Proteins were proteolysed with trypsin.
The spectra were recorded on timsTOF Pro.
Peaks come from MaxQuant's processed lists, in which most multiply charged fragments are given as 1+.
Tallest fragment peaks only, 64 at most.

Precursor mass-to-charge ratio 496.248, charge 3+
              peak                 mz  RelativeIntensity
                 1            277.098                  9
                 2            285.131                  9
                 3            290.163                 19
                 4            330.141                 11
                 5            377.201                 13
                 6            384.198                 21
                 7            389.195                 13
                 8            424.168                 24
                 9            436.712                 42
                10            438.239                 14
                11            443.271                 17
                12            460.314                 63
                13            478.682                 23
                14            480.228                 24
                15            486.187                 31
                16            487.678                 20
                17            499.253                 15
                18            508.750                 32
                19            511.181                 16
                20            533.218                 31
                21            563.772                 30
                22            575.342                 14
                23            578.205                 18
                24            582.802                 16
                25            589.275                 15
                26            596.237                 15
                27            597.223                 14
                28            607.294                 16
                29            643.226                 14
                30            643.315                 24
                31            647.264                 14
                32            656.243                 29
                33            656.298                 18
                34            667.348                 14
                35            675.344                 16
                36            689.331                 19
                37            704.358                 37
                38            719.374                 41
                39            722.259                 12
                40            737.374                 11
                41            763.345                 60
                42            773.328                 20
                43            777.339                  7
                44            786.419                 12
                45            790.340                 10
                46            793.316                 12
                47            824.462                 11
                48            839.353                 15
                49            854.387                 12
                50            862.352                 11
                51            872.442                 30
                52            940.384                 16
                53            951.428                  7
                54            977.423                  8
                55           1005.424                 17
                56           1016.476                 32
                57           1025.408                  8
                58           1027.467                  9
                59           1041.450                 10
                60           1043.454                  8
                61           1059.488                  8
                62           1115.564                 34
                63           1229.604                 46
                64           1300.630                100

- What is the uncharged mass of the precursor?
  Neutral mass: 1485.722 Da; formula: (m/z − 1.00728) × 3.

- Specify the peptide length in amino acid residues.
  The peptide is 14 residues long.

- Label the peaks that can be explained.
  436.712	y7²⁺
460.314	y4
480.228	y8²⁺
508.750	y9²⁺
575.342	y5
872.442	y7
1016.476	y9
1115.564	y10
1229.604	y11
1300.630	y12

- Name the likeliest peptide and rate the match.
  #1 SVANVGSHC[+57.0215]DLSLK 99%

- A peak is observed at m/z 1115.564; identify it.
  Identity of m/z 1115.564: y10 - the last 10 residues (VGSHCDLSLK), charge 1+.